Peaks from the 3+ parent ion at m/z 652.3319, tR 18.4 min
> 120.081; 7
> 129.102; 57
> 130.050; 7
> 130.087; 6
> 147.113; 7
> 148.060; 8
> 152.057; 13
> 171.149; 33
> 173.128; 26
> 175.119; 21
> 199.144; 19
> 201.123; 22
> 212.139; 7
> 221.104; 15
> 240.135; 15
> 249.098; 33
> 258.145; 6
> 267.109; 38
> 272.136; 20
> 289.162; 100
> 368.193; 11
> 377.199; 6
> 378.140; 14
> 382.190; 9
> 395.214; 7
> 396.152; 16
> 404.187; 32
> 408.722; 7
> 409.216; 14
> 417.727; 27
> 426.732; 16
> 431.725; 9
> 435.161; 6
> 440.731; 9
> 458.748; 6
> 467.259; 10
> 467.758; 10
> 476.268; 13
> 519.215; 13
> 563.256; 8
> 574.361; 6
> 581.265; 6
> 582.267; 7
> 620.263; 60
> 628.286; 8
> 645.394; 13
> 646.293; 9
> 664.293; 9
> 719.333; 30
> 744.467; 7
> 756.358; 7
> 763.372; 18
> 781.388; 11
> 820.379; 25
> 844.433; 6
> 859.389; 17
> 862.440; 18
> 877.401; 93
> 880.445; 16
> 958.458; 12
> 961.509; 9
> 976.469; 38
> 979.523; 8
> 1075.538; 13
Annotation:
171.149	VV-CO internal
173.128	TV-CO internal
175.119	y1
199.144	VV internal
201.123	TV internal
240.135	VGT-H2O internal
249.098	b2-H2O
258.145	VGT internal
267.109	b2
272.136	y2-NH3
289.162	y2
378.140	b3-H2O
382.190	b7-H2O 2+
396.152	b3
404.187	y3
431.725	b8-H2O 2+
435.161	b4-H2O
440.731	b8 2+
519.215	y4
563.256	b5-H2O
581.265	b5
620.263	y5
719.333	y6
763.372	b7-H2O
781.388	b7
820.379	y7
859.389	y8-H2O
862.440	b8-H2O
877.401	y8
880.445	b8
958.458	y9-H2O
961.509	b9-H2O
976.469	y9
979.523	b9
1075.538	y10
Interpretation: EHEGKTVVVVGTVTDDNR (99%)
Formula: C81H135N25O31
Error: -0.9 ppm
Explained intensity: 72%
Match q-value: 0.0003
Measured neutral mass: 1953.974 Da
Order not fixed by the main ion series: E1-H2, G4-K5, T6-V7

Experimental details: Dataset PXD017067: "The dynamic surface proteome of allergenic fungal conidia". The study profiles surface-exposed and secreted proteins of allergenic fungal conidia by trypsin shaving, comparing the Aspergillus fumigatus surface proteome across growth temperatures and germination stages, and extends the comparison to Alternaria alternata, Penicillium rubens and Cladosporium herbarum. Sample conditions: organism: Alternaria alternata; material: resting conidia. The proteins underwent trypsin digestion. MS/MS acquired on Q Exactive.